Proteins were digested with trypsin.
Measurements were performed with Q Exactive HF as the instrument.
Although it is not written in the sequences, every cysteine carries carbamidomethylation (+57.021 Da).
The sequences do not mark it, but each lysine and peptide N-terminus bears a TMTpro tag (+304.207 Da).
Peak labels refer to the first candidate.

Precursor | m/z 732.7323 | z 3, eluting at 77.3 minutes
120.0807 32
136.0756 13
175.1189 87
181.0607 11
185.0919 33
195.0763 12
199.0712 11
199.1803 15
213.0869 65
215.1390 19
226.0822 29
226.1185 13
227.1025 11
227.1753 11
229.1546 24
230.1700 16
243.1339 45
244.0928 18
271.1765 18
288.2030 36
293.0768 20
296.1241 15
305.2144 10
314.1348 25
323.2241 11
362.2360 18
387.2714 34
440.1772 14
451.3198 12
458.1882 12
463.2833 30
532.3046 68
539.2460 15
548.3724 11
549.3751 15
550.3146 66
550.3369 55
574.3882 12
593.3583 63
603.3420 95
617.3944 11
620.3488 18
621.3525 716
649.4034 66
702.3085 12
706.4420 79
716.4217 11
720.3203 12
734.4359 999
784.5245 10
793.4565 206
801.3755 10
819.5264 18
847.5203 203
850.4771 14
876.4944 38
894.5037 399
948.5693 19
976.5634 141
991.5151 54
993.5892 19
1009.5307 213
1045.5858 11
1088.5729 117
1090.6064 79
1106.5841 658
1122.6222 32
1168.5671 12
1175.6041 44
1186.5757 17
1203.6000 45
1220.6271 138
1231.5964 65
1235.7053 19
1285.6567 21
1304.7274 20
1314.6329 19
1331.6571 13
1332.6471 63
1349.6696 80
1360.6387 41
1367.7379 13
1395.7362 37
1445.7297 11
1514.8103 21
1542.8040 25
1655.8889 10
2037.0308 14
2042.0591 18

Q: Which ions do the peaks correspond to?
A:
175.1189,y1+
288.2030,y2+
387.2714,y3+
550.3369,y4+
649.4034,y5+
793.4565,y7+
894.5037,y8+
1009.5307,y9+
1106.5841,y10+
1220.6271,y11+
1349.6696,y12+
362.2360,b1+
463.2833,b2+
550.3146,b3+
621.3525,b4+
734.4359,b5+
847.5203,b6+
976.5634,b7+
1090.6064,b8+
271.1765,y2-NH3+
876.4944,y8-H2O+
991.5151,y9-H2O+
1088.5729,y10-H2O+
1203.6000,y11-NH3+
1331.6571,y12-H2O+
1332.6471,y12-NH3+
1445.7297,y13-NH3+
532.3046,b3-H2O+
603.3420,b4-H2O+
716.4217,b5-H2O+
1285.6567,b10-NH3+
593.3583,a4+
706.4420,a5+
819.5264,a6+
948.5693,a7+
185.0919,int. PD-CO
199.1803,int. LL-CO
213.0869,int. PD
215.1390,int. LE-CO
226.0822,int. EN-H2O
227.1753,int. LL
243.1339,int. LE
244.0928,int. EN
296.1241,int. PDT-H2O
314.1348,int. PDT
458.1882,int. PDTGS
136.0756,Imm-Y
305.2144,intact tag

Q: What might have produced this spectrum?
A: GTSALLENPDTGSVYVLR
Probability correct: 99%
Alternatives: n/a

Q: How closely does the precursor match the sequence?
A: The error is -0.4 ppm relative to the theoretical m/z of 732.7326.

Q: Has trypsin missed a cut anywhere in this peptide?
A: Missed cleavages: none.